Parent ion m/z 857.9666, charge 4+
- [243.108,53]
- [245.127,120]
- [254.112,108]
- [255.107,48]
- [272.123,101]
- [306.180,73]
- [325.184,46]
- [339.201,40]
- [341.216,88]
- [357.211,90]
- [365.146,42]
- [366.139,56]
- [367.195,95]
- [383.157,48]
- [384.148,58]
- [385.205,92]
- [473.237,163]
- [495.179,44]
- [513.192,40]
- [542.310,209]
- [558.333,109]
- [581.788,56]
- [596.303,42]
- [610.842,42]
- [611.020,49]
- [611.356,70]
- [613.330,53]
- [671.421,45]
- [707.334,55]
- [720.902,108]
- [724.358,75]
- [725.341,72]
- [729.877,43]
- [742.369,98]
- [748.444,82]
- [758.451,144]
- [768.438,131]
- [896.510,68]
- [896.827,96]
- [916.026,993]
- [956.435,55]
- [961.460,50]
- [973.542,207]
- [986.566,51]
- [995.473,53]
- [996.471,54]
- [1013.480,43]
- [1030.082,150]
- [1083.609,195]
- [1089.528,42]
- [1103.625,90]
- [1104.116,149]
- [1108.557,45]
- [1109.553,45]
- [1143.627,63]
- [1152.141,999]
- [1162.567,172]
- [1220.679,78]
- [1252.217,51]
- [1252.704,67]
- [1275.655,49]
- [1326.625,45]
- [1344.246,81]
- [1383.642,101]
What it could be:
1. LVQNGTEPSSLPFLDPNARPLVPEVSIK[+57.0215]TPR, 70%
2. another sequence or form, 30%
Observed mass: 3427.837 Da
What each peak is: internal QN at 243.108, internal PF at 245.127, internal PSS-18 at 254.112, internal PSS at 272.123, b3 at 341.216, internal PSSL at 385.205, internal PFLD at 473.237, y9^2 at 542.310, y4 at 558.333, b6-17 at 596.303, y16^3 at 611.020, y16^3 isotope at 611.356, b6 at 613.330, y5 at 671.421, b7-18 at 724.358, b7-17 at 725.341, b7 at 742.369, y6 at 758.451, y20^3 at 768.438, y24^3 at 896.510, y16^2 at 916.026, y17^2 at 973.542, y8 at 986.566, b10-18 at 995.473, b10-17 at 996.471, b10 at 1013.480, y18^2 at 1030.082, y9 at 1083.609, y19^2 at 1103.625, b11-18 at 1108.557, b11-17 at 1109.553, y20-17^2 at 1143.627, y20^2 at 1152.141, y22^2 at 1252.217, y24^2 at 1344.246

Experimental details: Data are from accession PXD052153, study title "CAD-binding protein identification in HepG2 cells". Origin (species): Homo sapiens. Sample conditions: strain: HepG2; material: cell lysate; genotype: stable expression of FLAG-tagged CAD; treatment: pull-down with bait FLAG-CAD; extract: anti-FLAG M2 affinity purification, on-bead tryptic digest. The protease used was trypsin. Fragmentation by HCD; spectra measured on Q Exactive.